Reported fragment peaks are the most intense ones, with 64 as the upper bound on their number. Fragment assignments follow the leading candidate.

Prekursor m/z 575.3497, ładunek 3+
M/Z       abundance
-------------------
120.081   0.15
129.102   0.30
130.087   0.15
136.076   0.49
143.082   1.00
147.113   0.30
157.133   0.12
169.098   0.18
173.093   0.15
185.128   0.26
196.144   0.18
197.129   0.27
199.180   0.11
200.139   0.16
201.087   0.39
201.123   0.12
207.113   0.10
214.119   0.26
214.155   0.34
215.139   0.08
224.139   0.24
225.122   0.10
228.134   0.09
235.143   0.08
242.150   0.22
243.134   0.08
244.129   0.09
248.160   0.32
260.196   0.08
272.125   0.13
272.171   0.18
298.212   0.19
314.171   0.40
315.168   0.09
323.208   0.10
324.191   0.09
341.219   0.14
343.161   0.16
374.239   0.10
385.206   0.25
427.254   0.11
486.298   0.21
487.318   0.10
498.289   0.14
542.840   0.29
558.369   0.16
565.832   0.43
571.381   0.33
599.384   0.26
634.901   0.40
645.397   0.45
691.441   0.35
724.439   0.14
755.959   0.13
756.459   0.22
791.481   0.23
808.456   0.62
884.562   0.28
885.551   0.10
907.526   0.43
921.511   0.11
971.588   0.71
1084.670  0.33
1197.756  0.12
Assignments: 147.113 is y1 | 248.160 is y2 | 571.381 is y5 | 884.562 is y8 | 971.588 is y9 | 486.298 is y9 2+ | 1084.670 is y10 | 542.840 is y10 2+ | 1197.756 is y11 | 599.384 is y11 2+ | 634.901 is y12 2+ | 691.441 is y13 2+ | 755.959 is y14 2+ | 791.481 is y15 2+ | 143.082 is b2 | 214.119 is b3 | 343.161 is b4 | 129.102 is y1-H2O | 130.087 is y1-NH3 | 315.168 is a4 | 272.125 is AAE internal | 298.212 is LAL internal | 314.171 is AEL internal | 385.206 is AAEL internal | 427.254 is ELAL internal | 756.459 is y14 2+ iso1
Top candidate: AAAELALISGQKPLITK
Est. probability: 99%
Modifications: none; Elemental formula: C78H138N20O23; Explained intensity: 50%; Backbone bonds with an ion: 11 of 16; Precursor neutral mass: 1723.027 Da

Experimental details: Proteins were subjected to digestion with trypsin.